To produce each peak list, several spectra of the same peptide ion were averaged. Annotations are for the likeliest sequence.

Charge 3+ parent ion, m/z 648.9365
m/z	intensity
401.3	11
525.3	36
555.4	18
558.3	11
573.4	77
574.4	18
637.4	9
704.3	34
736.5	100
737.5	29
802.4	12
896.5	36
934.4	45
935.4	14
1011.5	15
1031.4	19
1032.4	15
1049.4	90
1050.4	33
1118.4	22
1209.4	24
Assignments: 573.4 = y5 | 736.5 = y6 | 896.5 = y7 | 1011.5 = y8 | 704.3 = b5 | 934.4 = b7 | 1049.4 = b8 | 525.3 = b8++ | 1209.4 = b9 | 558.3 = b4-NH3 | 802.4 = b6-NH3 | 401.3 = b6-H2O++ | 1031.4 = b8-H2O | 555.4 = y5-H2O or y9-NH3++ | 574.4 = y5 isotope | 737.5 = y6 isotope | 935.4 = b7 isotope | 1032.4 = b8-H2O isotope | 1050.4 = b8 isotope
Sequences that fit:
1. C(cam)EREEDDDC(cam)YEALLK | fairly high, 90%
Modified residues: carbamidomethylation on C1 and carbamidomethylation on C9
Molecular formula: C78H121N21O33S2
Theoretical neutral mass: 1943.7877 Da
Intensity explained: 95%

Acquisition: The sample was prepared from Zea mays. Fragmentation by HCD. Fragment masses are of low resolution, good to about 0.5 m/z.